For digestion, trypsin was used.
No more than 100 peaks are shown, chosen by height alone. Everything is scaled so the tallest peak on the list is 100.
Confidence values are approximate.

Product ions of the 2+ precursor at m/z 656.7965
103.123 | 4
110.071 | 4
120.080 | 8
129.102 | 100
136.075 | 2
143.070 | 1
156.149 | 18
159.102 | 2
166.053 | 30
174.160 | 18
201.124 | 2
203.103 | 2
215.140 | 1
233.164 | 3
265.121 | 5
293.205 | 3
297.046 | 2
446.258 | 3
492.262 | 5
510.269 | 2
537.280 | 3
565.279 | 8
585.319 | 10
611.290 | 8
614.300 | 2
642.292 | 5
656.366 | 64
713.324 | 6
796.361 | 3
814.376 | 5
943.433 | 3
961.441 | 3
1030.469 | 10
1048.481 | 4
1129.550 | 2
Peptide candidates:
1. LFDEHATFSVM(+15.99) | 99%
Mods: oxidation on M11
Theoretical neutral mass: 1311.5805 Da
Precursor neutral mass: 1311.578 Da
Residues whose order the peaks leave open: L1-H5
Ion assignments: Imm-H (110.071), Imm-F (120.080), y1 (166.053), y2-CH4SO (201.124), a2 (233.164), y2 (265.121), b5 (642.292), b6 (713.324), b7-H2O (796.361), b7 (814.376), b8-H2O (943.433), b8 (961.441), b9-H2O (1030.469), b9 (1048.481)